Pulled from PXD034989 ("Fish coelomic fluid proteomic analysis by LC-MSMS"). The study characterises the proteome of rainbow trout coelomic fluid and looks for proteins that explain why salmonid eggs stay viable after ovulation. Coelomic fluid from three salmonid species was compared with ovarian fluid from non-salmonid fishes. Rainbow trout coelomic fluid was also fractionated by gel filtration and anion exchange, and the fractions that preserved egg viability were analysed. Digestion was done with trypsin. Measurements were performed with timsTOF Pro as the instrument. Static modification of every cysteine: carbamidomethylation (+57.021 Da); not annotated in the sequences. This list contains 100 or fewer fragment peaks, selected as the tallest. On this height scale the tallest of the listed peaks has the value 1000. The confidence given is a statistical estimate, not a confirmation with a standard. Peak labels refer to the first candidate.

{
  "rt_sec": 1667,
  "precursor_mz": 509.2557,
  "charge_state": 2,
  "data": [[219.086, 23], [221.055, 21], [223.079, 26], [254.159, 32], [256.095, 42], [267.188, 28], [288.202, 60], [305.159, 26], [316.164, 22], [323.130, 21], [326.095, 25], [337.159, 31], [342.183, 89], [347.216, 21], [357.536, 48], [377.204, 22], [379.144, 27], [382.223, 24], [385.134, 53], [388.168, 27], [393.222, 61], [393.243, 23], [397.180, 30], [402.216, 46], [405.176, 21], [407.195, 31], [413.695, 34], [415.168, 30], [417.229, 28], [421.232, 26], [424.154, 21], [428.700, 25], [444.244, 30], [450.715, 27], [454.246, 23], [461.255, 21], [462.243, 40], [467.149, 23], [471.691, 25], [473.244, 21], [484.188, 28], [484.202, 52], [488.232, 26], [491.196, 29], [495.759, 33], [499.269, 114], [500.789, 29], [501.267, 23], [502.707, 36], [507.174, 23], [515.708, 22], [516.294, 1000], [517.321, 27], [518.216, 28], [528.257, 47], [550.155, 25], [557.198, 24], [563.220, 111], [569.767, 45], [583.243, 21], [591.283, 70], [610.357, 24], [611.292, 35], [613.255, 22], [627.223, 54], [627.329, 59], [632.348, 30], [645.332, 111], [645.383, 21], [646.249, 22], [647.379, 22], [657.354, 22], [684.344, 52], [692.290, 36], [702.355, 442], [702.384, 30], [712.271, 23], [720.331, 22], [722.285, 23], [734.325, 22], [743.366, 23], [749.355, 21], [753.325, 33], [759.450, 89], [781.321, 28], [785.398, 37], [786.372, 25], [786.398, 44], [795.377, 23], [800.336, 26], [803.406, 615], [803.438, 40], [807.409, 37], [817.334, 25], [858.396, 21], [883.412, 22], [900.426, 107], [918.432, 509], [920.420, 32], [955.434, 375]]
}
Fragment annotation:
mz,ion
288.202,y2
516.294,y4
645.332,y5
702.355,y6
803.406,y7
918.432,y8
402.216,y3-NH3
499.269,y4-NH3
627.329,y5-H2O
684.344,y6-H2O
785.398,y7-H2O
786.372,y7-NH3
900.426,y8-H2O
450.715,y8-H2O 2+
484.202,b5-H2O
342.183,PML internal
Best candidate: VDTGEPMLR, probability 99%
Error: +0.8 ppm
Neutral mass: 1016.497 Da
Stretches of unproven order: P6-M7, L8-R9